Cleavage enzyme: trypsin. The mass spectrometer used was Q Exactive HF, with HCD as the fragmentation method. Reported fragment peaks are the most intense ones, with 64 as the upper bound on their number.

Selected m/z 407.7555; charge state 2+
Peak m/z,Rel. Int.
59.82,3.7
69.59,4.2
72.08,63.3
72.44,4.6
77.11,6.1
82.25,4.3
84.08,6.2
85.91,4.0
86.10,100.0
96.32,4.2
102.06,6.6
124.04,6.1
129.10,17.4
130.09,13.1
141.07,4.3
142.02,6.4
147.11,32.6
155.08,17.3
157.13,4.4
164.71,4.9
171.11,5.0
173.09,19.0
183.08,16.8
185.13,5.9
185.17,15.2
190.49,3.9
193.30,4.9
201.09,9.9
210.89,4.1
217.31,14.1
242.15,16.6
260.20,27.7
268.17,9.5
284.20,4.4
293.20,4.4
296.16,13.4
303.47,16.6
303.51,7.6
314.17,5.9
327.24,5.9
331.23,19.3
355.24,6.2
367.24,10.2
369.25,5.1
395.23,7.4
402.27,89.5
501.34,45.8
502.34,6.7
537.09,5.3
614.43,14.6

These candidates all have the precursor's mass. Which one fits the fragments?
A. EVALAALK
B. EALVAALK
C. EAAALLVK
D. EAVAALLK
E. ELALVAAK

B, sequence EALVAALK.

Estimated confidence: 99%
Ions assigned: 72.08 = immonium V | 84.08 = immonium K-17 | 86.10 = immonium L/I | 102.06 = a1 | 129.10 = y1-18 | 130.09 = y1-17 | 147.11 = y1 | 157.13 = int. AL-28 | 171.11 = int. VA | 173.09 = a2 | 183.08 = b2-18 | 185.13 = int. AL | 201.09 = b2 | 242.15 = int. VAA | 260.20 = y2 | 284.20 = int. ALV | 296.16 = b3-18 | 314.17 = b3 | 331.23 = y3 | 355.24 = int. ALVA | 395.23 = b4-18 | 402.27 = y4 | 501.34 = y5 | 614.43 = y6